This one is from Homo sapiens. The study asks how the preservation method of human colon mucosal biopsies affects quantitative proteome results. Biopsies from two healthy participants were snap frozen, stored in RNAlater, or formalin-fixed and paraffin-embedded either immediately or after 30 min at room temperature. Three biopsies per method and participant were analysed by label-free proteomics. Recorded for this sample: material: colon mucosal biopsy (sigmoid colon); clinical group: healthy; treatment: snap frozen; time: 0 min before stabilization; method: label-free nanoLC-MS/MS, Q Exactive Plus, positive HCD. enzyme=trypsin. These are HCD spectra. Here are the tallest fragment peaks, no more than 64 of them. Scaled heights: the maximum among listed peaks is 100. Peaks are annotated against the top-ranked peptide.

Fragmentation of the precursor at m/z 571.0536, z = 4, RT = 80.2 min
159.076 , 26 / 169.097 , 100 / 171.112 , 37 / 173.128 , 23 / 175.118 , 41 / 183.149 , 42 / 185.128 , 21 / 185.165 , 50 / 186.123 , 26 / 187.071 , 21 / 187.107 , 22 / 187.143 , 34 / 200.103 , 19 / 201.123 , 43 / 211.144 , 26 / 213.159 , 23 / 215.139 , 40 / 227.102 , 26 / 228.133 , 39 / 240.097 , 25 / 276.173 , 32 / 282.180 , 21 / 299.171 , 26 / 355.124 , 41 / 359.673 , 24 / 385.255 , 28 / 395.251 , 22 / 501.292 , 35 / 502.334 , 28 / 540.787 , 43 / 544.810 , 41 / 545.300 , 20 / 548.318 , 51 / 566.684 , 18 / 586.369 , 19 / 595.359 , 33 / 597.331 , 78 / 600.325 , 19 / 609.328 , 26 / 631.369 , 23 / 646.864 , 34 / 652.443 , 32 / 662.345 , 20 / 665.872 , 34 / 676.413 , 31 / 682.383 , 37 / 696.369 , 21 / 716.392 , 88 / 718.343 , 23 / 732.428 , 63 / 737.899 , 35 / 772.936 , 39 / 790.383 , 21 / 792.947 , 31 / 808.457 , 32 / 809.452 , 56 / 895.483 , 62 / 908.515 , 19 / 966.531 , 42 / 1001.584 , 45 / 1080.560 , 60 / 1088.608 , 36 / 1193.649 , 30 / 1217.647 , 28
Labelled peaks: 502.334 (y4), 631.369 (y5 +E), 732.428 (y6 +T), 895.483 (y7 +Y), 299.171 (y7^3+), 966.531 (y8 +A), 1080.560 (y9 +N), 540.787 (y9^2+), 1193.649 (y10 +I), 597.331 (y10^2+), 646.864 (y11^2+ +V), 682.383 (y12^2+ +A), 276.173 (b2 +FK), 718.343 (b6), 359.673 (b6^2+), 737.899 (y13-NH3^2+), 772.936 (y14-H2O^2+)
Interpretation: FKTPEDAQAVINAYTEINKK as its M+1 isotope (prob. 90%)
Modifications: none
Molecular formula: C102H162N26O33
Intensity explained: 30%
Bonds covered: 11 of 19
Neutral mass: 2280.185 Da (M+1 peak)
Residues the ladder does not order: F1-K2, T3-D6, A7-Q8, I17-K20